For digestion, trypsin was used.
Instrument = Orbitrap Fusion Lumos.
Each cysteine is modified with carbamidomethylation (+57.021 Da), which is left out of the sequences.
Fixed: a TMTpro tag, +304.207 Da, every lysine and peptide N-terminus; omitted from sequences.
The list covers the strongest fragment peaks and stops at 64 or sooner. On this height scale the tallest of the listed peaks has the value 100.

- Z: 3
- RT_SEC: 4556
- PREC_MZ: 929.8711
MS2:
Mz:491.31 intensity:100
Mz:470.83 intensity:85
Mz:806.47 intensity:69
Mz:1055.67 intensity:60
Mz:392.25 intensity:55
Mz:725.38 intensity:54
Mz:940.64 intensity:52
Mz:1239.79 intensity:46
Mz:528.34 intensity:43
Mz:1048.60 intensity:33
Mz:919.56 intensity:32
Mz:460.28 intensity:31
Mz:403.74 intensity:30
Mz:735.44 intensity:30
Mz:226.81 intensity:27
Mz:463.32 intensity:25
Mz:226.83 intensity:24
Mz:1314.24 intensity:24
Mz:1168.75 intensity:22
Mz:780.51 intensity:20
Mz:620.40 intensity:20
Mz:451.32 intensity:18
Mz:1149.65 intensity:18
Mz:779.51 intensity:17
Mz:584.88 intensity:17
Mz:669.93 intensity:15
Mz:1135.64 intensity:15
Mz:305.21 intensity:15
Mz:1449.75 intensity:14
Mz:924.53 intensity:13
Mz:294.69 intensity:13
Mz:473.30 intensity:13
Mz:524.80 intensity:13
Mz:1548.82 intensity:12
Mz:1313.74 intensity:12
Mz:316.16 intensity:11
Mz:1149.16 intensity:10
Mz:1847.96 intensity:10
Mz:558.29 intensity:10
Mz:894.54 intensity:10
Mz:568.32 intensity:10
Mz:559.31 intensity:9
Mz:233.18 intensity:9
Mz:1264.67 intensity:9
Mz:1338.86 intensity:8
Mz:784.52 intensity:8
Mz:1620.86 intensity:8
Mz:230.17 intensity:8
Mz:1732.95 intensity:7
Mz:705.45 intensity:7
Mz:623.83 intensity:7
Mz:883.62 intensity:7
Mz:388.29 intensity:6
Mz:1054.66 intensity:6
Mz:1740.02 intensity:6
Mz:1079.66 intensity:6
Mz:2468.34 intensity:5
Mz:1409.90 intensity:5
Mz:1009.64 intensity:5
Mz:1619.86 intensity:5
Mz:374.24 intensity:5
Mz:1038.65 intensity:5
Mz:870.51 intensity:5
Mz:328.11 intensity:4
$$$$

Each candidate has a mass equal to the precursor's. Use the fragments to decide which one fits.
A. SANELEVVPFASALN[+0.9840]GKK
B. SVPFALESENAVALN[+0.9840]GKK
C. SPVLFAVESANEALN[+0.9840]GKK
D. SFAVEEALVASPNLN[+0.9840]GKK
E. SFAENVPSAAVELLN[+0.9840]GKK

Select B (SVPFALESENAVALN[+0.9840]GKK). Matched b and y ions: 15 for A, 30 for B, 16 for C, 12 for D and 12 for E.

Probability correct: 99%
Annotation: 305.21 -> intact tag; 316.16 -> internal-PFA; 392.25 -> b_1; 451.32 -> y_1; 463.32 -> a_2; 470.83 -> y_3^2; 473.30 -> b_2-H2O; 491.31 -> b_2; 528.34 -> y_4^2; 558.29 -> internal-PFALE; 584.88 -> y_5^2; 620.40 -> y_6^2; 669.93 -> y_7^2; 705.45 -> y_8^2; 735.44 -> b_4; 806.47 -> b_5; 870.51 -> y_11^2; 883.62 -> y_2; 919.56 -> b_6; 940.64 -> y_3; 1038.65 -> y_4-NH3; 1048.60 -> b_7; 1055.67 -> y_4; 1135.64 -> b_8; 1149.16 -> y_16^2; 1149.65 -> y_16^2+i; 1168.75 -> y_5; 1239.79 -> y_6; 1264.67 -> b_9; 1338.86 -> y_7; 1409.90 -> y_8; 1449.75 -> b_11; 1548.82 -> b_12; 1619.86 -> b_13; 1620.86 -> b_13+i; 1732.95 -> b_14; 1740.02 -> y_11; 1847.96 -> b_15